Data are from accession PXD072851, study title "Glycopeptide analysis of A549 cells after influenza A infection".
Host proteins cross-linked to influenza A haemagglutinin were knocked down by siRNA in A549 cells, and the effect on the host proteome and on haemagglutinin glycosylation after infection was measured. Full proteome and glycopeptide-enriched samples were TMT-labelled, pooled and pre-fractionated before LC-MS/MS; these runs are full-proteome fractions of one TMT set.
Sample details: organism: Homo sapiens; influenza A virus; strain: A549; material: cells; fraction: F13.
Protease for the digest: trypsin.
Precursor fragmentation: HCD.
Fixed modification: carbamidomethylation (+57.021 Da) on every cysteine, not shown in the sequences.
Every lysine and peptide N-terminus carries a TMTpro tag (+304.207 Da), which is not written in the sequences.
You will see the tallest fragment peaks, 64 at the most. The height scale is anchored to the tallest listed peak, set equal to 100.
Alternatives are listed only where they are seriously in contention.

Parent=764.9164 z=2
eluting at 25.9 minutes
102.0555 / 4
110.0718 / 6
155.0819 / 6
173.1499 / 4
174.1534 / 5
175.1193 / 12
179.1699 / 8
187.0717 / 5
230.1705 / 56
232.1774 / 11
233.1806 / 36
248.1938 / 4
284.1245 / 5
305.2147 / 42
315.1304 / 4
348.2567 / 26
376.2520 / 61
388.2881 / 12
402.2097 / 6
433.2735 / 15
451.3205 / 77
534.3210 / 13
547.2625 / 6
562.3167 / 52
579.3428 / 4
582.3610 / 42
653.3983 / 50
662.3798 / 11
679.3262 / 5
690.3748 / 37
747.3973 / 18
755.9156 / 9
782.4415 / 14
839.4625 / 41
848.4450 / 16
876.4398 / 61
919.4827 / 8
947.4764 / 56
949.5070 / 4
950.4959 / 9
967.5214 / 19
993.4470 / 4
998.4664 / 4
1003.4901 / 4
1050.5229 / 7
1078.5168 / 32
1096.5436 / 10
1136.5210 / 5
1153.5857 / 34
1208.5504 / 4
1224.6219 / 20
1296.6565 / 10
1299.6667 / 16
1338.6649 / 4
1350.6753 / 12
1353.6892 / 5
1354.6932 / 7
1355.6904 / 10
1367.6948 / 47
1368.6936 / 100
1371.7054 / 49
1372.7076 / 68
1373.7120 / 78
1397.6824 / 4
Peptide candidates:
1. AGEQGEAMK 99%
Chemical formula: C52[13C]14H111N13[15N]4O21S
Monoisotopic mass: 1527.8212 Da
Explained intensity: 54%
Bonds covered: 8 of 8
Protein: Protein PRRC2B (PRRC2B, Q5JSZ5)
Precursor neutral mass: 1527.818 Da
Residues whose order the peaks leave open: none
Fragment matches:
m/z 102.0555: imm E
m/z 187.0717: internal GE
m/z 305.2147: whole tag
m/z 315.1304: internal GEQ
m/z 348.2567: a_1
m/z 376.2520: b_1
m/z 433.2735: b_2
m/z 451.3205: y_1
m/z 534.3210: a_3
m/z 562.3167: b_3
m/z 582.3610: y_2
m/z 653.3983: y_3
m/z 662.3798: a_4
m/z 690.3748: b_4
m/z 747.3973: b_5
m/z 755.9156: precursor-H2O^2
m/z 782.4415: y_4
m/z 839.4625: y_5
m/z 848.4450: a_6
m/z 876.4398: b_6
m/z 919.4827: a_7
m/z 947.4764: b_7
m/z 949.5070: y_6-H2O
m/z 950.4959: y_6-NH3
m/z 967.5214: y_6
m/z 1050.5229: a_8
m/z 1078.5168: b_8
m/z 1153.5857: y_8